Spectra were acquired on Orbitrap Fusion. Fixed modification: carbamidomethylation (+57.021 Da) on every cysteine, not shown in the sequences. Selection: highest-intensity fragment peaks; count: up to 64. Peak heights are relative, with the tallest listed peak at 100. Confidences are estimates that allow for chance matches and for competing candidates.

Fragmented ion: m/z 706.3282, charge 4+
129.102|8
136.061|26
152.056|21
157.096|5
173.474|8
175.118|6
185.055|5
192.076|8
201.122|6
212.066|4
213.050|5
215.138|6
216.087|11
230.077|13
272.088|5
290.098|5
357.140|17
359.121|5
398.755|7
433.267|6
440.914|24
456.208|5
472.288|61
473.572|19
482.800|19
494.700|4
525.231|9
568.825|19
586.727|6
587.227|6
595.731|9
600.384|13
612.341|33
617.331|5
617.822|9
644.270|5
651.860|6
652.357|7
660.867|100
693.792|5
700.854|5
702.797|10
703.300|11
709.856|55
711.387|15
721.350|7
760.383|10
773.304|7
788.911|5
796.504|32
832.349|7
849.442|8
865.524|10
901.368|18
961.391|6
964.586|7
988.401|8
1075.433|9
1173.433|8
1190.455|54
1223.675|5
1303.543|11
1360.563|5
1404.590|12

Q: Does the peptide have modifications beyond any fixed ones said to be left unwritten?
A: Yes, modified as follows: phosphorylation on S18.

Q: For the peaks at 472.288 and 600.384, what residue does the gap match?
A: The gap equals 128.096 and corresponds to lysine (K), which has a residue mass of 128.095.

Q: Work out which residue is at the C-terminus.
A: Arginine, R.

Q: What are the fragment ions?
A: 175.12 = y1 +R; 472.29 = y4 +PLS; 600.38 = y5 +K; 796.50 = y7 +PV; 398.76 = y7^2+; 617.82 = y11^2+; 709.86 = y13^2+ +PS; 473.57 = y13^3+; 760.38 = y14^2+ +T; 230.08 = b2 +DN; 359.12 = b3 +E; 644.27 = b5 +ER; 773.30 = b6 +E; 901.37 = b7 +Q; 988.40 = b8 +S; 494.70 = b8^2+; 1075.43 = b9 +S; 1190.46 = b10 +D; 595.73 = b10^2+; 1303.54 = b11 +L; 1404.59 = b12 +T; 702.80 = b12^2+; 865.52 = y8-H3PO4; 433.27 = y8-H3PO4^2+; 964.59 = y9-H3PO4; 482.80 = y9-H3PO4^2+; 568.83 = y11-H3PO4^2+; 1223.68 = y12-H3PO4; 612.34 = y12-H3PO4^2+; 660.87 = y13-H3PO4^2+; 700.85 = y13-H2O^2+; 711.39 = y14-H3PO4^2+; 212.07 = b2-H2O; 213.05 = b2-NH3; 1173.43 = b10-NH3; 586.73 = b10-H2O^2+; 587.23 = b10-NH3^2+; 693.79 = b12-H2O^2+; 201.12 = internal LS; 215.14 = internal LT; 272.09 = internal SSD-H2O; 290.10 = internal SSD; 357.14 = internal PSGD; 456.21 = internal PSGDV; 703.30 = b12^2+ 13C

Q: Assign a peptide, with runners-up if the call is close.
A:
- DNEEREQSSDLTPSGDVS(ph)PVKPLSR: secure

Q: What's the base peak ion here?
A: Assignment for m/z 660.867: y13-H3PO4^2+, i.e. the last 13 residues (PSGDVSPVKPLSR), charge 2+ after loss of phosphoric acid.

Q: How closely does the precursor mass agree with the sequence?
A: m/z (calc) = 706.3265; error = +2.5 ppm.